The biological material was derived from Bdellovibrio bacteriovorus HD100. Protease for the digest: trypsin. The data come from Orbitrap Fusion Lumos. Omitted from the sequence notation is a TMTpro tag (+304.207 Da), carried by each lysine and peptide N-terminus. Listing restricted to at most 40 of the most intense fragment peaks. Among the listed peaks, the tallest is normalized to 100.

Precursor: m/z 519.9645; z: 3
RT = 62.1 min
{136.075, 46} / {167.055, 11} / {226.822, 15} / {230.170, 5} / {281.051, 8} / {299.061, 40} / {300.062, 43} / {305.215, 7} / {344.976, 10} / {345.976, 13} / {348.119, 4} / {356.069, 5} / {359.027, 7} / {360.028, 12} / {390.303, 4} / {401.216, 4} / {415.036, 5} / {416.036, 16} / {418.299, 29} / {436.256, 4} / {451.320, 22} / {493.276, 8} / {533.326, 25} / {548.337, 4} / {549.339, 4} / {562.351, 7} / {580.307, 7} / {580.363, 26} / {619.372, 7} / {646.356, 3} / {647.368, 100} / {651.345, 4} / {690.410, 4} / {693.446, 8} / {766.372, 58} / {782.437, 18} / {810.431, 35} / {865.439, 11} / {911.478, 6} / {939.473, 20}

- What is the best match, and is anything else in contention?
  GMSADVLEK
Probability: 98%

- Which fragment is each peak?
  305.215 (intact tag), 451.320 (y1+), 493.276 (b2+), 562.351 (y2-H2O+), 580.307 (b3+), 580.363 (y2+), 651.345 (b4+), 693.446 (y3+), 766.372 (b5+), 865.439 (b6+)

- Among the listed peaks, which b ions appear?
  b2, b3, b4, b5 and b6.